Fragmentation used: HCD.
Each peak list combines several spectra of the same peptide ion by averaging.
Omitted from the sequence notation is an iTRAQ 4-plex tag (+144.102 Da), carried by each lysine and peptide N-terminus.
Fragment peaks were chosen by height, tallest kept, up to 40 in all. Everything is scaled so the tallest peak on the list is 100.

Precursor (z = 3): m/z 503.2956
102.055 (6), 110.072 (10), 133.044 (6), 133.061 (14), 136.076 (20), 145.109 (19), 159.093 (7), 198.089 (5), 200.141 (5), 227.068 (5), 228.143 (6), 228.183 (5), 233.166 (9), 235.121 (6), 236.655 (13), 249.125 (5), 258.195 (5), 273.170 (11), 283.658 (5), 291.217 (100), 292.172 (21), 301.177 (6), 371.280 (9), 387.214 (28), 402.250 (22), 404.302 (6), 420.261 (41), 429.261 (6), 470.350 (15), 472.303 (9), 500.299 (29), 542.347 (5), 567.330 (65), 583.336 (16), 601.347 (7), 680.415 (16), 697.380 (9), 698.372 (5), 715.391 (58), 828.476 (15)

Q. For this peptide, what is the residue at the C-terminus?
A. Lysine, i.e. K.

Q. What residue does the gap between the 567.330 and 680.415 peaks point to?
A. The gap equals 113.085 and corresponds to leucine or isoleucine (L/I), which has a residue mass of 113.084.

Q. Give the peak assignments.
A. 291.217 is y1 +K, 420.261 is y2 +E, 567.330 is y3 +F, 680.415 is y4 +L, 273.170 is b1 +Q, 387.214 is b2 +N, 500.299 is b3 +I, 601.347 is b4 +T, 715.391 is b5 +N, 828.476 is b6 +I, 402.250 is y2-H2O, 583.336 is b4-H2O, 697.380 is b5-H2O, 472.303 is a3, 102.055 is immonium E, 145.109 is whole tag, 698.372 is b5-H2O iso1

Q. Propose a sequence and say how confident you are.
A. QNITNILFEK (prob. 99%)